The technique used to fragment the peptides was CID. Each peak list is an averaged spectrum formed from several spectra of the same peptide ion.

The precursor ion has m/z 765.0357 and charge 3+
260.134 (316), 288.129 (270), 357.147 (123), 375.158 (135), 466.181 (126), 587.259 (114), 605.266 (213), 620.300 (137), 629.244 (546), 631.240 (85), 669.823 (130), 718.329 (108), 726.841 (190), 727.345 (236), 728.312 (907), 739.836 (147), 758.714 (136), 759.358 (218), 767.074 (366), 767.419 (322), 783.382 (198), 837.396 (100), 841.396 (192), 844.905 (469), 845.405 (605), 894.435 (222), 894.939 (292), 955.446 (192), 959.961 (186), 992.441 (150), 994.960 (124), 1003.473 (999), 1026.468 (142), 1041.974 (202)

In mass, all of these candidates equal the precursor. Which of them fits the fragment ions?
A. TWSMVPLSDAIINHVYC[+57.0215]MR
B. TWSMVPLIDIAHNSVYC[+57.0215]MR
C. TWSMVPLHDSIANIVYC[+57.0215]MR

Answer C: TWSMVPLHDSIANIVYC[+57.0215]MR.

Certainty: 0.99
Peaks accounted for: a2+ 260.134, b2+ 288.129, b3-H2O+ 357.147, b3+ 375.158, y3+ 466.181, b5-H2O+ 587.259, b5+ 605.266, y4+ 629.244, b12++ 669.823, b13-NH3++ 718.329, b13++ 726.841, b13++ isotope 727.345, y5+ 728.312, y12++ 739.836, precursor-NH3+++ 759.358, b14++ 783.382, y6+ 841.396, y14++ 844.905, y14++ isotope 845.405, y15++ 894.435, y15++ isotope 894.939, y7+ 955.446, y16++ 959.961, y17-NH3++ 994.960, y17++ 1003.473, y8+ 1026.468